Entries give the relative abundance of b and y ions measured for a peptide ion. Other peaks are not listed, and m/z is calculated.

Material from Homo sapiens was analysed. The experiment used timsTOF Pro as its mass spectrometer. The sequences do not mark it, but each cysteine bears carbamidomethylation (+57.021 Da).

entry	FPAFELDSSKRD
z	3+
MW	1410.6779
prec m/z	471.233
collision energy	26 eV
245.128/0.64 [b2]
296.656/0.84 [y5++]
316.166/0.72 [b3]
354.170/0.67 [y6++]
410.712/0.69 [y7++]
418.241/0.22 [y3]
475.233/0.83 [y8++]
505.273/0.39 [y4]
548.767/0.88 [y9++]
584.286/1.00 [y10++]
592.277/0.12 [b5]
592.305/0.69 [y5]
632.812/0.70 [y11++]
707.332/0.62 [y6]
820.416/0.53 [y7]
949.458/0.30 [y8]
1096.527/0.48 [y9]
1167.564/0.15 [y10]

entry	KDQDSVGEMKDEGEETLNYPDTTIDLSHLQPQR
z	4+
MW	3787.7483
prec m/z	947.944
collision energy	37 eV
389.720/0.52 [y6++]
400.230/0.17 [y3]
487.215/1.00 [b4]
489.778/0.41 [y8++]
810.921/0.70 [y14++]
949.474/0.97 [y16++]
990.420/0.16 [b9]
1093.575/0.47 [y9]

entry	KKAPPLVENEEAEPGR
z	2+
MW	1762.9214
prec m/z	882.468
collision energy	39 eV
257.197/0.23 [b2]
328.234/0.42 [b3]
329.193/0.82 [y3]
529.273/1.00 [y5]
658.315/0.57 [y6]
734.492/0.82 [b7]
1129.512/0.17 [y10]
1235.663/0.40 [b11]
1532.796/0.11 [b14]

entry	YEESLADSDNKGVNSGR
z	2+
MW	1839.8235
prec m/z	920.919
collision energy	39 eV
422.156/0.70 [b3]
433.215/1.00 [y4]
532.284/0.31 [y5]
589.305/0.26 [y6]
693.309/0.11 [b6]
717.400/0.43 [y7]
808.336/0.19 [b7]
831.443/0.33 [y8]
895.368/0.30 [b8]
1033.502/0.33 [y10]
1219.566/0.40 [y12]

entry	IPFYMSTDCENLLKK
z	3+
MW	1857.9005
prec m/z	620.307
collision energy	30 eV
275.208/0.28 [y2]
358.213/0.85 [b3]
388.292/0.42 [y3]
452.750/0.47 [y7++]
501.376/0.22 [y4]
510.263/0.56 [y8++]
521.276/0.49 [b4]
560.787/0.47 [y9++]
604.303/0.76 [y10++]
615.419/0.42 [y5]
652.316/0.10 [b5]
669.823/0.60 [y11++]
739.348/0.39 [b6]
744.461/0.26 [y6]
751.355/1.00 [y12++]
824.889/0.11 [y13++]
873.415/0.45 [y14++]
904.492/0.41 [y7]
1019.519/0.10 [y8]
1120.567/0.40 [y9]
1207.599/0.31 [y10]
1501.703/0.23 [y12]